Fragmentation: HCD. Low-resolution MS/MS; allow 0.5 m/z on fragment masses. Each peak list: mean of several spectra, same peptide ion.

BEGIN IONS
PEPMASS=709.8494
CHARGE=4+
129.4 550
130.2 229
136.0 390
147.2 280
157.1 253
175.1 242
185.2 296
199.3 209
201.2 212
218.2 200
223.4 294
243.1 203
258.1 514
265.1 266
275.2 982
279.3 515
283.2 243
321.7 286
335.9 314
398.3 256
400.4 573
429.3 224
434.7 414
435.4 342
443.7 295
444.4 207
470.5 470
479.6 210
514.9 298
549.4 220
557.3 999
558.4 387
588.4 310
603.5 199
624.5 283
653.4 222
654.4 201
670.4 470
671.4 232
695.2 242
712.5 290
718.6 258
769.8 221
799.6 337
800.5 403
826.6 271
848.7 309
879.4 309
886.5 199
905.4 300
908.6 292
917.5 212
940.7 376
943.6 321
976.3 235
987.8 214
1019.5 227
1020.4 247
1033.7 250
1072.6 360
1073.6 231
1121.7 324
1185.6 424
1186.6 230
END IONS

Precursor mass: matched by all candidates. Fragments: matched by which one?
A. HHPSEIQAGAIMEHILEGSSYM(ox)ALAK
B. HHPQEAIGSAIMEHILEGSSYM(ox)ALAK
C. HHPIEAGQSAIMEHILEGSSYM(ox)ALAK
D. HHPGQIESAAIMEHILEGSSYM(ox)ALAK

Option D. Matched ions (b and y): 26 for A, 25 for B, 26 for C and 29 for D.

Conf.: 99%
Fragment annotation: 136.0 -> imm Y, 147.2 -> y1, 201.2 -> y2-NH3, 218.2 -> y2, 275.2 -> b2, 279.3 -> b5 2+, 335.9 -> b6 2+, 400.4 -> b7 2+ or y7 2+, 429.3 -> b4, 479.6 -> b9 2+ or y13 3+, 514.9 -> b10 2+, 549.4 -> y5, 557.3 -> b5, 558.4 -> b5 iso1, 653.4 -> b6-NH3, 670.4 -> b6, 671.4 -> b6 iso1, 712.5 -> y6, 718.6 -> y13 2+, 769.8 -> b14 2+, 799.6 -> y7, 826.6 -> b15 2+, 848.7 -> y15 2+, 886.5 -> y8 or b8, 905.4 -> y16 2+, 940.7 -> y17 2+, 943.6 -> y9, 976.3 -> y18 2+ or b18 2+, 1019.5 -> y19 2+ or b19 2+, 1072.6 -> y10, 1073.6 -> y10 iso1, 1185.6 -> y11, 1186.6 -> y11 iso1